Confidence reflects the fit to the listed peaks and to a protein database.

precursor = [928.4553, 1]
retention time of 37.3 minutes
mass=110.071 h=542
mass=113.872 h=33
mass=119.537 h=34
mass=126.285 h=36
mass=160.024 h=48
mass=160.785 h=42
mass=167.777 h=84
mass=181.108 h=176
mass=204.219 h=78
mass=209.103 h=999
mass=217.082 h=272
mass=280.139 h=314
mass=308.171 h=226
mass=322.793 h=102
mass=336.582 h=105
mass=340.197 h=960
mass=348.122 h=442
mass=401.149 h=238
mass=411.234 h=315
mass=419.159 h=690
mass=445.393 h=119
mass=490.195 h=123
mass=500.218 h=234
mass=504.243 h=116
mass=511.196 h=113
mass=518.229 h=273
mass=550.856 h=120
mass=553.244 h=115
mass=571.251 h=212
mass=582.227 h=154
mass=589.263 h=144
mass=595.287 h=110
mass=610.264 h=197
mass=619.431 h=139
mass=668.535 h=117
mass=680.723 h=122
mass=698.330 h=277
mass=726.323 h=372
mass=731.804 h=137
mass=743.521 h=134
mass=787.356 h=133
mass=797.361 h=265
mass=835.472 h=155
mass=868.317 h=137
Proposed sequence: SEMAVAHAL - 99%
Modified residues: none; Molecular formula: C39H65N11O13S; Precursor mass error: -0.4 ppm; Cleavages seen: 7 of 8; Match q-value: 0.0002; Species: Homo sapiens; Precursor neutral mass: 927.448 Da
Identified fragments: 209.103 [internal AH]; 340.197 [y3]; 419.159 [b4]; 110.071 [immonium H]; 348.122 [b3]; 726.323 [b7]; 411.234 [y4]; 280.139 [internal AHA]; 698.330 [a7]; 518.229 [b5]; 217.082 [b2]; 797.361 [b8]; 401.149 [b4-H2O]; 500.218 [b5-H2O]; 308.171 [internal VAH]; 571.251 [b6-H2O]; 181.108 [internal AH-CO]; 589.263 [b6]

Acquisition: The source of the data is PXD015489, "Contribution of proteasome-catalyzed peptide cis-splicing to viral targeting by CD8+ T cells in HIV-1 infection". Sample source (organism): Homo sapiens. Sample details: strain: C8166; material: T cell line cells; treatment: HIV-1 IIIB infection; extract: HLA class I-bound peptides (W6/32 immunoprecipitation). No protease step here; the peptides were measured undigested. The instrument in this experiment was Orbitrap Fusion Lumos.